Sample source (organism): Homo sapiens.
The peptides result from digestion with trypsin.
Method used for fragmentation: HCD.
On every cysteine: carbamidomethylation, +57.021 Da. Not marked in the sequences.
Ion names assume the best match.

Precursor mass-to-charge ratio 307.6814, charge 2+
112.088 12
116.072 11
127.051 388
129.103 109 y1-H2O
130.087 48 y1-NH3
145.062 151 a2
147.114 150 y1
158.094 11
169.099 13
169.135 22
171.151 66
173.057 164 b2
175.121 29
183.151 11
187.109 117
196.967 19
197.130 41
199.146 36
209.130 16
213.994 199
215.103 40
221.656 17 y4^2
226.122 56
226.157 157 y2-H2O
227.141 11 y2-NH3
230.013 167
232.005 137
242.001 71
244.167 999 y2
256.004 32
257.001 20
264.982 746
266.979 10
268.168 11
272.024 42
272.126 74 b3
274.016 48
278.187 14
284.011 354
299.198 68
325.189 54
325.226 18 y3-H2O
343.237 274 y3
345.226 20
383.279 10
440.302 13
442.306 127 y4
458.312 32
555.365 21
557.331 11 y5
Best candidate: GDVVPK
ID confidence: very high, 98%
Also possible: nothing close
Mods: none
Molecular formula: C27H47N7O9
Calculated mass: 613.3435 Da
Precursor mass error: +7.7 ppm
Matched intensity: 44%
Cleavages seen: 5 of 5
Precursor neutral mass: 613.348 Da
Residues the ladder does not order: none